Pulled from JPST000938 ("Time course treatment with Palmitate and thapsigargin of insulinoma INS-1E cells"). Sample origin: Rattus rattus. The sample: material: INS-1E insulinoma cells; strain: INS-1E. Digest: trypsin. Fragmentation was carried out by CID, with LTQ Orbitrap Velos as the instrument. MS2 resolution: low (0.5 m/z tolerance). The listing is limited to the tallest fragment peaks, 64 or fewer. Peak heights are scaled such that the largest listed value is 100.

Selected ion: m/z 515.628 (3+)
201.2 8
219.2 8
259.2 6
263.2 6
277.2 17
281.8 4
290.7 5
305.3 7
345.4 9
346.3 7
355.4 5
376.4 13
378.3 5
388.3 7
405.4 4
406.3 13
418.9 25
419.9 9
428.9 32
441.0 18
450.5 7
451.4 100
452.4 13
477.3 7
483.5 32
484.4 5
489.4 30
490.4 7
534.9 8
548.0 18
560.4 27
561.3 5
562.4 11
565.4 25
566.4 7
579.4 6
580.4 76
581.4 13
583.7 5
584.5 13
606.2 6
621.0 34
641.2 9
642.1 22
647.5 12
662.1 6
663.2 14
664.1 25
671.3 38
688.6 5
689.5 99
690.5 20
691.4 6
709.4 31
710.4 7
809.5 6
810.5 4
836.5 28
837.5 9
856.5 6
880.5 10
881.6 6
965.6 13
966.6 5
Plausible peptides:
- (+304.21)-ALAEFEEK(+304.21) (99%)
Modified residues: an iTRAQ 8-plex tag on the N-terminus and an iTRAQ 8-plex tag on K8
Formula: C56[13C]14H113N15[15N]2O21
Calculated mass: 1543.8707 Da
Matched intensity: 61%
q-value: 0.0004
Neutral mass: 1543.862 Da
What each peak is:
ion	m/z
y1	451.4
y2	580.4
y2++	290.7
y3	709.4
y3++	355.4
y4	856.5
y4++	428.9
b1	376.4
b2	489.4
b3	560.4
b4	689.5
b4++	345.4
b5	836.5
b5++	418.9
b6	965.6
b6++	483.5
b7++	548.0
y2-H2O	562.4
y1 isotope	452.4
b2 isotope	490.4
b3 isotope	561.3
y2 isotope	581.4
b4 isotope	690.5
y3 isotope	710.4
b5 isotope	837.5
b6 isotope	966.6